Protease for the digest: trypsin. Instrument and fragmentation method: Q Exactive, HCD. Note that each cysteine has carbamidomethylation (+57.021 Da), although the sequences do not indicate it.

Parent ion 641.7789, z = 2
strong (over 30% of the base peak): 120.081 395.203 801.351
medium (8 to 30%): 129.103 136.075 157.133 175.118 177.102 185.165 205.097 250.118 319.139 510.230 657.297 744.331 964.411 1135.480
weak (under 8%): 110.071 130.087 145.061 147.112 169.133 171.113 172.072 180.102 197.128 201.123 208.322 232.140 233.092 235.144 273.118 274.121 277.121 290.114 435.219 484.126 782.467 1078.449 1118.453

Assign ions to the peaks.
imm F at 120.081, y7 at 801.351, y3 at 395.203, b3 at 319.139, b2 at 205.097, imm Y at 136.075, y8 at 964.411, y1 at 175.118, y6 at 744.331, a2 at 177.102, y4 at 510.230, y10 at 1135.480, y5 at 657.297, y10-17 at 1118.453, y2 at 232.140, internal GN at 172.072, y9 at 1078.449, internal GS at 145.061

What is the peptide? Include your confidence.
FGNYGSFDYGR
Match probability: 99%
Lower-ranked matches: none in contention

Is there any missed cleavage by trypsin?
Zero missed sites.

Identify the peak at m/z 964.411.
Identity of m/z 964.411: y8 - the last 8 residues (YGSFDYGR), charge 1+.